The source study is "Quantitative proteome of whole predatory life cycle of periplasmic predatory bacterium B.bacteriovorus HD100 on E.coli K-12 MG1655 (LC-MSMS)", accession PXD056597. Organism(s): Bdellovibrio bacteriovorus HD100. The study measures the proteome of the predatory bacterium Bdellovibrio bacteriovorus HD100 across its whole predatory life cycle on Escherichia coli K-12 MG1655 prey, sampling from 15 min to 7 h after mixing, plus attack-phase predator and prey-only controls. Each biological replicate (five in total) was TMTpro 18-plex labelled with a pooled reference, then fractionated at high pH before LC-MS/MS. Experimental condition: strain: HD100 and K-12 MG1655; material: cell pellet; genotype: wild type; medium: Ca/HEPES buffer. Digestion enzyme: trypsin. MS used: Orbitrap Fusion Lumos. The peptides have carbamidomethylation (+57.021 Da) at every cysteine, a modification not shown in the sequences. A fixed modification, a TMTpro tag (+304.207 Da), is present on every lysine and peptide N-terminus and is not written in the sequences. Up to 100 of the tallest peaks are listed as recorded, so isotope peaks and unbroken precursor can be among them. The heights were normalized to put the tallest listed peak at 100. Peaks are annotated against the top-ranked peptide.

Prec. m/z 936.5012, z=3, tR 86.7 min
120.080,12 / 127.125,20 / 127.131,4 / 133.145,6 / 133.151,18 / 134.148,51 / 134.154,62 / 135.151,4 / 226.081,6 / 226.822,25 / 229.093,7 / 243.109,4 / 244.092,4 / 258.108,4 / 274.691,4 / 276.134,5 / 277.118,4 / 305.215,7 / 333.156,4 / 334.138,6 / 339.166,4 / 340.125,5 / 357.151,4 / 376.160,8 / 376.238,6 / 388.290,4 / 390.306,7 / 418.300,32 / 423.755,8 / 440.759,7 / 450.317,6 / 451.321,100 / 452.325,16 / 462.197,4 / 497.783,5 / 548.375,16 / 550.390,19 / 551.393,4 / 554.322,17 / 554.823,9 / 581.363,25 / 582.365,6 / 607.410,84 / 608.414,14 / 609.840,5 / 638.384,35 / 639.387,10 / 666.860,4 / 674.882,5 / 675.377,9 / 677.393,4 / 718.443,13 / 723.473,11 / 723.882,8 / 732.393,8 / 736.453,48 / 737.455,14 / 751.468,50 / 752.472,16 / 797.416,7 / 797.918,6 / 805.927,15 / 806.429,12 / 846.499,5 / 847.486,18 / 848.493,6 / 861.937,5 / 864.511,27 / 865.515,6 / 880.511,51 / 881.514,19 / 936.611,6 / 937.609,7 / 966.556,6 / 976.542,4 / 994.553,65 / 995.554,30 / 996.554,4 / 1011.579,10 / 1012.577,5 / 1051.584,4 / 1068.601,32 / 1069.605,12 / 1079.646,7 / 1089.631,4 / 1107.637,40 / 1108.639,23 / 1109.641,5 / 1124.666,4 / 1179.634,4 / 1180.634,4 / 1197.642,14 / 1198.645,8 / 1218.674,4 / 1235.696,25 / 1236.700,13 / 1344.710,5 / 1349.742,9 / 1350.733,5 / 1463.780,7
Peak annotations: 451.321 y1, 550.390 y2, 607.410 y3, 736.453 y4, 864.511 y5, 1011.579 y6, 1068.601 y7, 1197.642 y8, 1344.710 y9, 418.300 b1, 581.363 b2, 638.384 b3, 751.468 b4, 880.511 b5, 994.553 b6, 1107.637 b7, 1235.696 b8, 1349.742 b9, 1463.780 b10, 718.443 y4-H2O, 846.499 y5-H2O, 847.486 y5-NH3, 423.755 y5-H2O 2+, 497.783 y6-NH3 2+, 1051.584 y7-NH3, 1179.634 y8-H2O, 976.542 b6-H2O, 1089.631 b7-H2O, 1218.674 b8-NH3, 390.306 a1, 723.473 a4, 966.556 a6, 1079.646 a7, 226.081 int EN-H2O, 229.093 int NN, 243.109 int QN, 244.092 int EN, 258.108 int QE, 276.134 int FQ, 277.118 int FE, 333.156 int GFQ, 334.138 int FEG, 357.151 int QNN, 376.160 int NNF, 462.197 int EGFQ, 120.080 F immonium, 305.215 cleaved tag, 127.125 tag reporter, 127.131 tag reporter, 133.145 tag reporter, 133.151 tag reporter, 134.148 tag reporter, 134.154 tag reporter, 135.151 tag reporter, 452.325 y1 iso1, 551.393 y2 iso1, 582.365 b2 iso1, 608.414 y3 iso1, 639.387 b3 iso1, 737.455 y4 iso1, 752.472 b4 iso1, 848.493 y5-NH3 iso1, 865.515 y5 iso1, 881.514 b5 iso1, 995.554 b6 iso1, 996.554 b6 iso2, 1012.577 y6 iso1, 1069.605 y7 iso1, 1108.639 b7 iso1, 1109.641 b7 iso2, 1180.634 y8-H2O iso1, 1198.645 y8 iso1, 1236.700 b8 iso1
Top hit: LYGLENLQNNFEGFQEGVK (confident)
Modifications: only the fixed ones
Monoisotopic mass: 2806.4787 Da
Share of listed intensity explained: 85%
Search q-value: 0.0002
Protein match: Chromosome partition protein Smc (smc, Q6MNS9)
Protein positions: 496-514
Observed mass: 2806.482 Da